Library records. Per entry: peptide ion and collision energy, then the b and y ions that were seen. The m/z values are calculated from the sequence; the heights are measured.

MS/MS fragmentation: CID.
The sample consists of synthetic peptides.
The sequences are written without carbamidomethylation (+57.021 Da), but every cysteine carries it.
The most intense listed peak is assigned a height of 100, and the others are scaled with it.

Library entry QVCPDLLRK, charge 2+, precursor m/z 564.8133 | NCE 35
228.1343 20 b2
371.2345 60 y6++
388.1649 20 b3
451.2498 40 y7++
491.7606 60 b8++
500.7841 40 y8++
529.3820 100 y4
741.4617 100 y6
901.4924 100 y7

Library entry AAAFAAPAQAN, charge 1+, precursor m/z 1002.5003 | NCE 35
432.2242 5 b5
500.2463 98 y5
503.2613 12 b6
571.2834 28 y6
600.3140 7 b7
642.3206 7 y7
671.3511 7 b8
789.3890 10 y8
799.4097 45 b9
860.4261 9 y9
870.4468 100 b10
931.4632 3 y10

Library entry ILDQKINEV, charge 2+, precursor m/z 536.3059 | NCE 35
227.1754 28 b2
247.1288 2 y2
342.2024 9 b3
361.1718 5 y3
413.2451 2 b7++
423.2218 3 y7++
470.2609 8 b4
474.2558 3 y4
477.7664 35 b8++
479.7638 7 y8++
598.3559 5 b5
602.3508 7 y5
711.4399 14 b6
730.4094 12 y6
825.4828 12 b7
845.4363 100 y7
954.5255 7 b8
958.5204 7 y8

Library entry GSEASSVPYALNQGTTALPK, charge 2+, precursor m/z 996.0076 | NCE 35
357.2496 1 y3
529.3344 1 y5
618.2729 6 b7
687.4036 3 y7
815.4622 2 y8
859.4596 1 y17++
929.5051 6 y9
949.4261 1 b10
1042.5891 5 y10
1113.6262 4 y11
1276.6896 1 y12
1373.7423 100 y13
1472.8108 3 y14
1559.8428 1 y15
1634.7656 2 b17
1747.8497 8 b18

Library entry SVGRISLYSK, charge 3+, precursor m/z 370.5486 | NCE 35
187.1077 9 b2
397.2082 1 y3
462.2691 100 y8++
511.8033 3 y9++

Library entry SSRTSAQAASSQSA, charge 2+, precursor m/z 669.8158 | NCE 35
305.1456 2 y3
430.7147 9 b9++
432.2201 11 b4
479.2096 16 y5
517.7467 11 b11++
519.2521 11 b5
550.2467 52 y6
581.7760 73 b12++
582.7838 27 y12++
590.2892 43 b6
621.2839 9 y7
625.2920 100 b13++
626.2998 11 y13++
718.3478 16 b7
749.3424 11 y8
789.3849 86 b8
820.3795 5 y9
860.4221 68 b9
947.4541 36 b10
1008.4592 2 y11
1034.4861 25 b11
1162.5447 5 b12

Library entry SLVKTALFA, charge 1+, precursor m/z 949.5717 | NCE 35
428.2867 2 b4
529.3344 6 b5
600.3715 13 b6
650.3872 8 y6
713.4556 60 b7
749.4556 5 y7
860.5240 100 b8

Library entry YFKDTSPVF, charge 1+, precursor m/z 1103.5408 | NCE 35
362.2074 4 y3
439.2340 3 b3
449.2395 5 y4
554.2609 22 b4
655.3086 12 b5
742.3406 100 b6
793.4091 36 y7
839.3934 4 b7
938.4618 75 b8
940.4775 3 y8

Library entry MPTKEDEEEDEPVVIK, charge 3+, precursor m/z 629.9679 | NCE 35
229.1005 1 b2
260.1969 3 y2
351.6600 1 b6++
359.2653 3 y3
458.2432 2 b4
464.7529 1 y8++
480.7026 6 b8++
545.2239 14 b9++
555.3865 25 y5
593.7955 4 y10++
602.7374 13 b10++
667.2587 11 b11++
684.4291 10 y6
702.3127 3 b6
765.3192 3 b13++
779.8777 3 y13++
799.4560 23 y7
814.8535 5 b14++
830.4016 20 y14++
831.3553 8 b7
871.3954 8 b15++
878.9280 100 y15++
928.4986 9 y8
960.3979 5 b8
1057.5411 2 y9
1089.4404 1 b9